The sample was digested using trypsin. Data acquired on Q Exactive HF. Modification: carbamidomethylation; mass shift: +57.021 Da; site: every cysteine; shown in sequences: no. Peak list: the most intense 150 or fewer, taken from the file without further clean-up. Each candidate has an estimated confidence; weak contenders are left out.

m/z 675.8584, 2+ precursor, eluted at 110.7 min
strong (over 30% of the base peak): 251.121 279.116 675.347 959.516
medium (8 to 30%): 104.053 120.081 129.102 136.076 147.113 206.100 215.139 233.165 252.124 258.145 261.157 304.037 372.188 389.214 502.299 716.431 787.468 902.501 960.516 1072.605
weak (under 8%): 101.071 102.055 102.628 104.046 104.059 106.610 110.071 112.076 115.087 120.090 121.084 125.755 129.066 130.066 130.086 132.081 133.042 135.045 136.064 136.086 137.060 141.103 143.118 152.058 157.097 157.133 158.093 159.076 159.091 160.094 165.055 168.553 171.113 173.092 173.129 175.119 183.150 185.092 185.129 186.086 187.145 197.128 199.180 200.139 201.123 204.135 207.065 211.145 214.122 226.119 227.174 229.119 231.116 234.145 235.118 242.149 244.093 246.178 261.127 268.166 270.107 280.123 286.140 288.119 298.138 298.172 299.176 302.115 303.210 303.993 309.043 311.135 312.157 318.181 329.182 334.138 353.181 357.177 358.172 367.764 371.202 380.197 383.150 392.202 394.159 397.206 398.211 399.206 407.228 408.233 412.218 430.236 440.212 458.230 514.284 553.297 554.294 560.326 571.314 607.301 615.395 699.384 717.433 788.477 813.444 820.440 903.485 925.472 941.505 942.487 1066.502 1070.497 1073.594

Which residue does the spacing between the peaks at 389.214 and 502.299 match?
The spacing of 113.085 matches leucine or isoleucine (L/I), whose residue mass is 113.084.

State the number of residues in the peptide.
Peptide length = 13 residues.

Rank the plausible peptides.
MFLGN[Deamidated]ATLLQGGK [confident]

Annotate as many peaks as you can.
mz,ion
147.113,y1
204.135,y2
261.157,y3
389.214,y4
502.299,y5
716.431,y7
787.468,y8
902.501,y9
959.516,y10
1072.605,y11
279.116,b2
392.202,b3
129.102,y1-H2O
130.086,y1-NH3
371.202,y4-H2O
372.188,y4-NH3
941.505,y10-H2O
942.487,y10-NH3
251.121,a2
143.118,int. LG-CO
158.093,int. QG-CO
171.113,int. LG
173.092,int. AT
186.086,int. QG
187.145,int. TL-CO
197.128,int. TL-H2O
199.180,int. LL-CO
215.139,int. TL
227.174,int. LL
242.149,int. LQ
244.093,int. GN[Deamidated]A
270.107,int. N[Deamidated]AT-H2O
286.140,int. LGN[Deamidated]
288.119,int. N[Deamidated]AT
318.181,int. FLG
357.177,int. LGN[Deamidated]A
101.071,imm Q
104.053,imm M
120.081,imm F
121.084,imm F iso1
252.124,a2 iso1
717.433,y7 iso1
788.477,y8 iso1
960.516,y10 iso1

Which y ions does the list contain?
y1, y2, y3, y4, y5, y7, y8, y9, y10 and y11.

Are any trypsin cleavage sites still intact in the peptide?
There are none.